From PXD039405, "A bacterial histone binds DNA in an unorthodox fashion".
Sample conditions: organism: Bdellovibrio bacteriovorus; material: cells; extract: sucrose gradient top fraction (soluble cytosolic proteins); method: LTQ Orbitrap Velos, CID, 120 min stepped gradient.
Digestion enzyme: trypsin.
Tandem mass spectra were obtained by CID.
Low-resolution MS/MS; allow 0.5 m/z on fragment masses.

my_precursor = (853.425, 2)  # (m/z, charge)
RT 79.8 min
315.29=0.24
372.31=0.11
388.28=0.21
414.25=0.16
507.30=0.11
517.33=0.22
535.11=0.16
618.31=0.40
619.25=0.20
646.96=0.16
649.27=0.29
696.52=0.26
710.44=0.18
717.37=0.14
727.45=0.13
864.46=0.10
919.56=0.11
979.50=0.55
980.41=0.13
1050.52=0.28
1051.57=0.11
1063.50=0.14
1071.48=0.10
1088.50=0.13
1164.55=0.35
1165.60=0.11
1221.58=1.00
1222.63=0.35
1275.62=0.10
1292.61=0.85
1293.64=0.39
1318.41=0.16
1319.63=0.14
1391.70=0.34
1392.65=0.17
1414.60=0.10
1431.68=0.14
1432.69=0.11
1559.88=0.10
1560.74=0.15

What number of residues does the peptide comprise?
Peptide length = 16 residues.

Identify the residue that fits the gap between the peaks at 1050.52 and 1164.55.
Difference 114.03, in line with asparagine (N) (residue mass 114.04).

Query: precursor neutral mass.
Neutral mass = 2 × (m/z − 1.00728) = 1704.835 Da.

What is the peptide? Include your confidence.
1. NSIVAGNADM[Oxidation]VTEIQK (0.99)

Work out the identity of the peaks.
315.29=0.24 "b3"
372.31=0.11 "unassigned"
388.28=0.21 "y3"
414.25=0.16 "b4"
507.30=0.11 "unassigned"
517.33=0.22 "y4"
535.11=0.16 "unassigned"
618.31=0.40 "y5"
619.25=0.20 "y5 M+1"
646.96=0.16 "y12^2+"
649.27=0.29 "unassigned"
696.52=0.26 "y13^2+"
710.44=0.18 "b8-NH3"
717.37=0.14 "y6"
727.45=0.13 "b8"
864.46=0.10 "y7"
919.56=0.11 "unassigned"
979.50=0.55 "y8"
980.41=0.13 "y8 M+1"
1050.52=0.28 "y9"
1051.57=0.11 "y9 M+1"
1063.50=0.14 "unassigned"
1071.48=0.10 "b11-NH3"
1088.50=0.13 "b11"
1164.55=0.35 "y10"
1165.60=0.11 "y10 M+1"
1221.58=1.00 "y11"
1222.63=0.35 "y11 M+1"
1275.62=0.10 "y12-NH3"
1292.61=0.85 "y12"
1293.64=0.39 "y12 M+1"
1318.41=0.16 "unassigned"
1319.63=0.14 "unassigned"
1391.70=0.34 "y13"
1392.65=0.17 "y13 M+1"
1414.60=0.10 "b14-NH3"
1431.68=0.14 "b14"
1432.69=0.11 "b14 M+1"
1559.88=0.10 "b15"
1560.74=0.15 "unassigned"

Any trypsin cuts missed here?
Zero missed sites.

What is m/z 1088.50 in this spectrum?
m/z 1088.50 corresponds to b11, i.e. the first 11 residues (NSIVAGNADMV), charge 1+.

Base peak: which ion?
At m/z 1221.58: y11, corresponding to the last 11 residues (GNADMVTEIQK), charge 1+.

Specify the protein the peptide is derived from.
Inositol-1-monophosphatase (suhB, Q6MI40, Bdellovibrio bacteriovorus), residues 257 to 272.